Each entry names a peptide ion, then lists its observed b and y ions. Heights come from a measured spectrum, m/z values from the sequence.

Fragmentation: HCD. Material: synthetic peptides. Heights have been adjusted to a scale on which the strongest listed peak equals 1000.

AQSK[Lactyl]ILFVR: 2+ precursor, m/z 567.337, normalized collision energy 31
175.119=227 (y1)
200.103=498 (b2)
267.674=1 (y4^2)
274.187=95 (y2)
287.135=77 (b3)
421.256=255 (y3)
424.274=27 (y6^2)
467.790=21 (y7^2)
487.251=36 (b4)
531.819=13 (y8^2)
534.340=399 (y4)
600.335=20 (b5)
647.424=437 (y5)
713.419=7 (b6)
847.540=224 (y6)
860.488=3 (b7)
934.572=1000 (y7)
959.556=1 (b8)
1062.631=7 (y8)

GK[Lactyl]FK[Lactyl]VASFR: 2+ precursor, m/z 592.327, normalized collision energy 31
175.119=280 (y1)
258.145=652 (b2)
303.168=5 (b4^2)
322.187=104 (y2)
405.213=177 (b3)
409.219=240 (y3)
463.758=118 (y7^2)
480.257=467 (y4)
505.271=22 (b8^2)
563.816=8 (y8^2)
579.325=664 (y5)
605.329=80 (b4)
704.398=19 (b5)
775.435=35 (b6)
779.441=447 (y6)
926.509=1000 (y7)
1009.535=4 (b8)

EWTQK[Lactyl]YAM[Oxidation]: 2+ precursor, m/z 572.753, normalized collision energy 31
166.053=1000 (y1)
237.090=500 (y2)
316.129=67 (b2)
373.179=10 (b5^2)
400.154=115 (y3)
417.177=22 (b3)
545.235=55 (b4)
600.270=70 (y4)
745.352=86 (b5)
829.376=9 (y6)
908.415=24 (b6)
979.452=28 (b7)
1015.455=1 (y7)

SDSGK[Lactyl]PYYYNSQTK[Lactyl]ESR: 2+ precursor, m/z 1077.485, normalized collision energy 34
175.119=62 (y1)
203.066=62 (b2)
262.151=145 (y2)
290.098=60 (b3)
347.120=34 (b4)
391.194=69 (y3)
547.236=86 (b5)
591.310=65 (y4)
692.357=99 (y5)
804.370=53 (y12^2)
820.416=55 (y6)
907.448=171 (y7)
1021.491=257 (y8)
1184.554=408 (y9)
1347.618=322 (y10)
1510.681=90 (y11)
1607.734=1000 (y12)

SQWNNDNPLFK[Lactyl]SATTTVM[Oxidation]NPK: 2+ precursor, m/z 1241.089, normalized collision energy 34
147.113=178 (y1)
216.098=821 (b2)
244.166=909 (y2)
358.208=422 (y3)
402.177=211 (b3)
505.244=655 (y4)
604.312=249 (y5)
630.263=167 (b5)
705.360=281 (y6)
806.408=309 (y7)
907.455=344 (y8)
978.492=318 (y9)
1065.525=1000 (y10)
1265.641=593 (y11)
1412.709=508 (y12)
1622.846=481 (y14)

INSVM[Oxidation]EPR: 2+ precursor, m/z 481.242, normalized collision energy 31
175.119=406 (y1)
228.134=702 (b2)
272.172=954 (y2)
274.628=2 (y4^2)
315.166=138 (b3)
324.163=109 (y5^2)
367.679=156 (y6^2)
401.214=162 (y3)
414.235=48 (b4)
424.700=10 (y7^2)
548.250=500 (y4)
647.318=211 (y5)
734.350=1000 (y6)
848.393=212 (y7)

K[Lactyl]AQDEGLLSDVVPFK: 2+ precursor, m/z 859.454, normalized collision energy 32
147.113=146 (y1)
272.160=290 (b2)
294.181=112 (y2)
391.234=1000 (y3)
400.219=222 (b3)
407.701=4 (b7^2)
464.243=13 (b8^2)
490.302=135 (y4)
507.759=1 (b9^2)
515.246=96 (b4)
565.272=2 (b10^2)
589.371=68 (y5)
644.289=29 (b5)
659.848=2 (y12^2)
701.310=30 (b6)
704.398=55 (y6)
791.430=130 (y7)
814.394=73 (b7)
904.514=131 (y8)
927.478=18 (b8)
1014.510=10 (b9)
1017.598=30 (y9)
1074.619=131 (y10)
1129.537=19 (b10)
1203.662=54 (y11)
1228.606=9 (b11)
1318.689=95 (y12)
1327.674=4 (b12)
1446.747=86 (y13)
1517.785=40 (y14)

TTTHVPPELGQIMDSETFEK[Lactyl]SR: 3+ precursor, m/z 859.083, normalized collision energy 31
175.119=773 (y1)
203.103=52 (b2)
262.151=346 (y2)
319.169=103 (b6^2)
369.693=41 (y5^2)
420.217=51 (y6^2)
432.217=167 (b8^2)
441.209=425 (b4)
462.267=225 (y3)
488.759=369 (b9^2)
517.269=244 (b10^2)
528.254=27 (y8^2)
540.278=936 (b5)
581.299=285 (b11^2)
585.767=66 (y9^2)
591.310=407 (y4)
637.330=22 (b6)
637.841=172 (b12^2)
651.288=106 (y10^2)
703.361=63 (b13^2)
738.378=435 (y5)
839.426=1000 (y6)
856.912=73 (y14^2)
863.426=382 (b8)
921.433=17 (y15^2)
968.468=319 (y7)
969.959=31 (y16^2)
976.510=521 (b9)
992.970=59 (b18^2)
1018.486=64 (y17^2)
1033.531=209 (b10)
1055.500=465 (y8)
1057.491=50 (b19^2)
1136.549=181 (y19^2)
1157.549=66 (b20^2)
1161.590=611 (b11)
1170.527=731 (y9)
1237.597=35 (y21^2)
1274.674=65 (b12)
1301.568=821 (y10)
1405.714=22 (b13)
1414.652=237 (y11)
1599.732=11 (y13)

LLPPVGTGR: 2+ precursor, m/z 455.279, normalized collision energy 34
175.119=128 (y1)
227.175=64 (b2)
293.669=536 (y6^2)
333.188=15 (y3)
342.195=1000 (y7^2)
390.210=228 (y4)
489.278=175 (y5)
577.371=8 (b6)
586.331=682 (y6)
683.383=434 (y7)

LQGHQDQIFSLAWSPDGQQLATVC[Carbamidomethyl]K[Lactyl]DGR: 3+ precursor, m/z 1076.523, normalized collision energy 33
175.119=457 (y1)
232.140=909 (y2)
242.150=226 (b2)
347.167=236 (y3)
404.191=189 (b7^2)
436.230=162 (b4)
460.733=104 (b8^2)
534.267=93 (b9^2)
547.283=414 (y4)
564.289=178 (b5)
577.783=252 (b10^2)
669.844=86 (b12^2)
679.316=402 (b6)
762.883=114 (b13^2)
806.399=718 (b14^2)
807.374=913 (b7)
920.458=1000 (b8)
978.467=418 (y8)
1067.527=508 (b9)
1154.559=195 (b10)
1267.643=304 (b11)
1338.680=700 (b12)
1404.690=154 (y12)
1524.759=127 (b13)
1611.791=180 (b14)

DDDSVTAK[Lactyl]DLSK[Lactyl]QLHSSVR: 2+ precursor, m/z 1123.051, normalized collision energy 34
175.119=551 (y1)
231.061=377 (b2)
346.088=313 (b3)
361.219=215 (y3)
433.120=469 (b4)
448.251=702 (y4)
532.189=89 (b5)
585.310=547 (y5)
633.236=130 (b6)
698.394=483 (y6)
771.418=110 (y12^2)
826.453=468 (y7)
857.460=110 (y14^2)
1026.569=363 (y8)
1113.601=812 (y9)
1226.685=645 (y10)
1341.712=1000 (y11)
1541.828=719 (y12)
1612.865=573 (y13)
1713.913=480 (y14)

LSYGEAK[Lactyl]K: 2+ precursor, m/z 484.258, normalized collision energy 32
147.113=668 (y1)
201.123=604 (b2)
347.229=197 (y2)
364.187=32 (b3)
384.200=216 (y6^2)
411.206=20 (b7^2)
418.266=334 (y3)
421.208=35 (b4)
427.716=31 (y7^2)
547.309=212 (y4)
550.251=5 (b5)
604.330=1000 (y5)
767.393=993 (y6)
854.425=896 (y7)

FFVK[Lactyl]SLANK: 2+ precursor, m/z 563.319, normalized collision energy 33
147.113=217 (y1)
261.156=238 (y2)
295.144=669 (b2)
332.193=299 (y3)
394.213=66 (b3)
416.250=112 (y7^2)
445.277=149 (y4)
489.785=32 (y8^2)
532.309=615 (y5)
732.425=917 (y6)
831.493=1000 (y7)
978.562=169 (y8)

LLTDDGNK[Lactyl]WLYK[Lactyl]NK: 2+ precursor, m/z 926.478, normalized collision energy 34
147.113=345 (y1)
227.175=517 (b2)
261.156=663 (y2)
461.272=958 (y3)
624.335=1000 (y4)
737.419=653 (y5)
923.499=466 (y6)
1123.615=108 (y7)
1294.679=143 (y9)
1524.733=141 (y11)
1625.781=118 (y12)